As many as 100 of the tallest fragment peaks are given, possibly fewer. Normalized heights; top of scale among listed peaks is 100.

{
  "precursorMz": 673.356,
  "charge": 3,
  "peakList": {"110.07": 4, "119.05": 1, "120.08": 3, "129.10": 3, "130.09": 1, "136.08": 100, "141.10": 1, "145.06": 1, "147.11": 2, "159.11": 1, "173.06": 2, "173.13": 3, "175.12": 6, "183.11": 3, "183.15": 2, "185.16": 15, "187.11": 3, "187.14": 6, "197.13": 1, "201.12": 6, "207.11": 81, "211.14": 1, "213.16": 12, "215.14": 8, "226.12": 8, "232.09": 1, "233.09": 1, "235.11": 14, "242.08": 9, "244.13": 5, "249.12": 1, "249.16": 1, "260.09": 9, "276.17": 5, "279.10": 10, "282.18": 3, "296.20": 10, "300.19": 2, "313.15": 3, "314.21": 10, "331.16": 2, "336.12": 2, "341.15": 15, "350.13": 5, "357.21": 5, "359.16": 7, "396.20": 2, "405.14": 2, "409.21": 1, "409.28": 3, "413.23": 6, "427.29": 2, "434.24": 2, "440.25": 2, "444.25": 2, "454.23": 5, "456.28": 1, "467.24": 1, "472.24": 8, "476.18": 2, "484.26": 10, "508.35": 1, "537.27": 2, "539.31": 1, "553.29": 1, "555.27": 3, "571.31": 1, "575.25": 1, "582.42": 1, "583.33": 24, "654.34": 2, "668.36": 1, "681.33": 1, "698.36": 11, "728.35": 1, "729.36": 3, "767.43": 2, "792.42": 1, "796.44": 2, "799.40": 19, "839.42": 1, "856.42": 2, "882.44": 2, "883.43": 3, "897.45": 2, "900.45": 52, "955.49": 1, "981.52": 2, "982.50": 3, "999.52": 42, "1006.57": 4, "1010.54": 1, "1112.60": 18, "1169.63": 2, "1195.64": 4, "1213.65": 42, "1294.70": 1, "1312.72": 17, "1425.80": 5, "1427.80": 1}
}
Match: AYDGSVLVTLVTTDVAHTR (99%)
Elemental formula: C88H144N24O30; Calculated mass: 2017.0480 Da; Matched intensity: 74%; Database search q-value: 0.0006; Neutral mass: 2017.046 Da
Fragment ions: {"110.07": "Imm-H", "136.08": "Imm-Y", "145.06": "GS internal", "159.11": "SV-CO internal", "173.06": "DG internal", "173.13": "VT-CO internal", "175.12": "y(1)+", "183.11": "VT-H2O internal", "185.16": "VL-CO internal", "187.11": "SV internal", "187.14": "TL-CO internal", "197.13": "TL-H2O internal", "201.12": "VT internal", "213.16": "VL internal", "215.14": "TL internal", "226.12": "GSV-H2O internal", "235.11": "b(2)+", "242.08": "DGS-H2O internal", "244.13": "GSV internal", "260.09": "DGS internal", "276.17": "y(2)+", "279.10": "YD internal", "282.18": "SVL-H2O internal", "296.20": "LVT-H2O internal", "300.19": "SVL internal", "314.21": "LVT internal", "336.12": "YDG internal", "350.13": "b(3)+", "357.21": "GSVL internal", "359.16": "DGSV internal", "396.20": "y(3)-NH3+", "413.23": "y(3)+", "427.29": "LVTL internal", "467.24": "y(4)-NH3+", "476.18": "b(5)-H2O+", "484.26": "y(4)+", "575.25": "b(6)-H2O+", "583.33": "y(5)+", "681.33": "y(6)-NH3+", "698.36": "y(6)+", "799.40": "y(7)+", "882.44": "y(8)-H2O+", "900.45": "y(8)+", "982.50": "y(9)-NH3+", "999.52": "y(9)+", "1112.60": "y(10)+", "1195.64": "y(11)-H2O+", "1213.65": "y(11)+", "1294.70": "y(12)-H2O+", "1312.72": "y(12)+", "1425.80": "y(13)+"}

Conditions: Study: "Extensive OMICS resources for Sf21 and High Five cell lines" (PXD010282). The study's record names Spodoptera frugiperda and Trichoplusia ni. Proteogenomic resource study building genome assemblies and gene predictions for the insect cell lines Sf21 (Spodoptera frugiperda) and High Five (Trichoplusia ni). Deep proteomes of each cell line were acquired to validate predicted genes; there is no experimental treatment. Conditions of this sample: strain: Sf21; material: cells; extract: tryptic peptides, high pH reversed-phase prefractionated; method: MaxQuant Andromeda peak list, HCD FTMS. Protease for the digest: trypsin. Note that fragments of known charge are reported as if singly charged.